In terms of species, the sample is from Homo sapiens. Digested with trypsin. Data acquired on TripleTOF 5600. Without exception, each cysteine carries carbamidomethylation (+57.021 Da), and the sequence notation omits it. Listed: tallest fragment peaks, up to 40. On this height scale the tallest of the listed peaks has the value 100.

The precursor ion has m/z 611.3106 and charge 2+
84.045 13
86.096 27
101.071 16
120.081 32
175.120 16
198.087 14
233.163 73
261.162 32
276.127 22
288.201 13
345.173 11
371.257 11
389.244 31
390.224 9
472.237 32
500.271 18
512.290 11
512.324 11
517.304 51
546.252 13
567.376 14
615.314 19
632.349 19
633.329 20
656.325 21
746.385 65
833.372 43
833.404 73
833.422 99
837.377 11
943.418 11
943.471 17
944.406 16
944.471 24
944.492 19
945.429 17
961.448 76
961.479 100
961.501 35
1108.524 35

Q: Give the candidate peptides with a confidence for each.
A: LFQSNDQTLR 99%

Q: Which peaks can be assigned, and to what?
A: 175.120 is y1; 288.201 is y2; 389.244 is y3; 517.304 is y4; 746.385 is y6; 833.404 is y7; 961.479 is y8; 1108.524 is y9; 261.162 is b2; 833.372 is b7; 500.271 is y4-NH3; 615.314 is y5-NH3; 943.471 is y8-H2O; 472.237 is y8-H2O²⁺; 546.252 is y9-NH3²⁺; 233.163 is a2; 84.045 is imm Q-NH3; 86.096 is imm L/I; 101.071 is imm Q; 120.081 is imm F

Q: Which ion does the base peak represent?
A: m/z 961.479, ion y8, the last 8 residues (QSNDQTLR), charge 1+.